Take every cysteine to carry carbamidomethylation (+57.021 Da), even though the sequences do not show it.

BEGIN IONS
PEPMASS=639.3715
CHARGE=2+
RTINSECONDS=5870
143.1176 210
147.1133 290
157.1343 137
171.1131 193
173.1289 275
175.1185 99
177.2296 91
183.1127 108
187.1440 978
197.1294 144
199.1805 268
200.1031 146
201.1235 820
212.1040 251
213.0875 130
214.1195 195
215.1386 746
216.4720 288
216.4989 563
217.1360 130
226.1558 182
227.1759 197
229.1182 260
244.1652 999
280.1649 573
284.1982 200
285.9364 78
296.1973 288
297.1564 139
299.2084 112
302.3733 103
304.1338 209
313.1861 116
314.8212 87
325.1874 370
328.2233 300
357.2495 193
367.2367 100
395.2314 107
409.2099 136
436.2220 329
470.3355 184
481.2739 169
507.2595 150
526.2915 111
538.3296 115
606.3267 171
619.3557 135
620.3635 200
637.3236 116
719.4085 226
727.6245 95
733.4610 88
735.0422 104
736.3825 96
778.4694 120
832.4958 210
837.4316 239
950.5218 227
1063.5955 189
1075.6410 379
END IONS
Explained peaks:
- y_1 +K, 147.1133
- y_3 +FD, 409.2099
- y_5 +LD, 637.3236
- y_6 +V, 736.3825
- y_7 +T, 837.4316
- y_8 +L, 950.5218
- y_9 +L, 1063.5955
- b_2 +TL, 215.1386
- b_3 +L, 328.2233
- b_2-H2O, 197.1294
- a_2, 187.1440
Candidate: TLLLTVLDFDK
Certainty: confident, 99%
Monoisotopic mass: 1276.7279 Da
Mass error: +0.5 ppm
Matched intensity: 24%
Cleavages seen: 7 of 10
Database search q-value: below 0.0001
Protein: Synaptotagmin-17 (SYT17, A0AAA9SUI1)
Order taken from the database: T1-L2, L7-D8, F9-D10

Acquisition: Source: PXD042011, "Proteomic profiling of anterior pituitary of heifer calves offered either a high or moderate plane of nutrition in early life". Source organism: Bos taurus. Digestion protease: trypsin. Mass spectrometer Q Exactive HF, fragmentation HCD.